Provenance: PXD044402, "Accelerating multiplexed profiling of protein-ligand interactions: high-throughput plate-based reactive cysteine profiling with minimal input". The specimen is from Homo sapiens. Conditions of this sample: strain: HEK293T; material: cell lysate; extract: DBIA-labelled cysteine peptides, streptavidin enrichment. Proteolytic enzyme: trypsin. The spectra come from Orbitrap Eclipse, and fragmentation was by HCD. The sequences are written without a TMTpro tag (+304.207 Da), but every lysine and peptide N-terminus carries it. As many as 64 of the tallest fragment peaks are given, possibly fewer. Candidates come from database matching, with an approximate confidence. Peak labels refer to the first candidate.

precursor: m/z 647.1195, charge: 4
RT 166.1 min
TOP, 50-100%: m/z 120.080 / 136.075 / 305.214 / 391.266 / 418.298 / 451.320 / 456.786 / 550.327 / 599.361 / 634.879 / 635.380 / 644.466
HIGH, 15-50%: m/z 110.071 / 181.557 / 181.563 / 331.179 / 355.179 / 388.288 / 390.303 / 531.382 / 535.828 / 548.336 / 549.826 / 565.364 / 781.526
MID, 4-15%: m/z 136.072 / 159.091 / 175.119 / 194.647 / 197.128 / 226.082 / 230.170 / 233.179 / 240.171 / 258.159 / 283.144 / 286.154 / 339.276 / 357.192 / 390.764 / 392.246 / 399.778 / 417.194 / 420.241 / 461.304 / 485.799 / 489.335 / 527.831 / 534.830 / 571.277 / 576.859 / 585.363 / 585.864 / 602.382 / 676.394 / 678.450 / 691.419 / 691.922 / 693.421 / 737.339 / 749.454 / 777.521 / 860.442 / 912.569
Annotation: 451.320 y1; 565.364 y2; 693.421 y3; 418.298 b1; 531.382 b2; 644.466 b3; 781.526 b4; 391.266 b4++; 912.569 b5; 456.786 b5++; 549.826 b6++; 599.361 b7++; 634.879 b8++; 691.419 b9++; 548.336 y2-NH3; 676.394 y3-NH3; 390.303 a1; 258.159 int WV-CO; 286.154 int WV; 357.192 int WVA; 417.194 int MWV; 110.071 imm H; 120.080 imm F; 136.075 imm Y; 159.091 imm W; 305.214 tag ion; 550.327 b6++ 13C; 635.380 b8++ 13C; 691.922 b9++ 13C
Peptide call: LLLHMWVALFYSNQNK [near certain, 99%]
Modified residues: only the fixed ones
Elemental formula: C110[13C]14H191N25[15N]4O28S
Calculated mass: 2584.4485 Da
Error: +0.1 ppm
Matched intensity: 75%
Backbone bonds with an ion: 12 of 15
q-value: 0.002
Source protein: Protein TASOR 2 (TASOR2, Q5VWN6)
Order taken from the database: F10-N13